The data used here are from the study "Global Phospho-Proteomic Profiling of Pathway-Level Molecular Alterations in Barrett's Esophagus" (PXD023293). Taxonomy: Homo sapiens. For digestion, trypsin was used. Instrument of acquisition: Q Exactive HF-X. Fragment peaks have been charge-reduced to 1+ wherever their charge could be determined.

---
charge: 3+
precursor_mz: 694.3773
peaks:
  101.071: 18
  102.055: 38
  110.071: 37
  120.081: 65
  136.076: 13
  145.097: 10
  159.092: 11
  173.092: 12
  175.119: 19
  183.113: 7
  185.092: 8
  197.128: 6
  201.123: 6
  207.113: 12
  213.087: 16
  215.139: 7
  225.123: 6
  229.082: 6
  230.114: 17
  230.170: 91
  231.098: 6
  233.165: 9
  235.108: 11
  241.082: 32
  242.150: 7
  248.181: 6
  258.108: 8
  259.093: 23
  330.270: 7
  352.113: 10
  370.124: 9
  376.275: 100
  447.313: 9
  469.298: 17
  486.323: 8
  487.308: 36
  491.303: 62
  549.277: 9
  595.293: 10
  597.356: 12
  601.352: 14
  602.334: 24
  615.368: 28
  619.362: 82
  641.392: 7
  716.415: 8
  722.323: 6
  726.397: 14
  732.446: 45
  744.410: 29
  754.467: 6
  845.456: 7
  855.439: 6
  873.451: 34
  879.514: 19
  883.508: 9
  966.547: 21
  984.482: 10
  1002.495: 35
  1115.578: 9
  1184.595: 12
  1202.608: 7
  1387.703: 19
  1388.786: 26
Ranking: {"EK(tmt)QEEELSFLQDK(tmt)": "99%"}
Elemental formula: C86[13C]8H151N19[15N]2O31; Monoisotopic mass: 2080.1094 Da; Explained intensity: 77%; Bond coverage: 11 of 12; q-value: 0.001; Protein: Periplakin (PPL, O60437); Position in protein: 1085-1097; Protein's organism: Homo sapiens; Measured neutral mass: 2080.110 Da
What each peak is: 376.275 -> y(1), 491.303 -> y(2), 619.362 -> y(3), 732.446 -> y(4), 879.514 -> y(5), 966.547 -> y(6), 487.308 -> b(2), 615.368 -> b(3), 744.410 -> b(4), 873.451 -> b(5), 1002.495 -> b(6), 1115.578 -> b(7), 1202.608 -> b(8), 601.352 -> y(3)-18, 602.334 -> y(3)-17, 469.298 -> b(2)-18, 597.356 -> b(3)-18, 726.397 -> b(4)-18, 855.439 -> b(5)-18, 984.482 -> b(6)-18, 1184.595 -> b(8)-18, 102.055 -> a(1), 716.415 -> a(4), 845.456 -> a(5), 183.113 -> int LS-18, 201.123 -> int LS, 207.113 -> int SF-28, 230.114 -> int QE-28, 231.098 -> int EE-28, 235.108 -> int SF, 241.082 -> int EE-18, 242.150 -> int LQ, 258.108 -> int QE, 259.093 -> int EE, 486.323 -> int K(tmt)Q, 101.071 -> immonium Q, 120.081 -> immonium F, 230.170 -> intact tag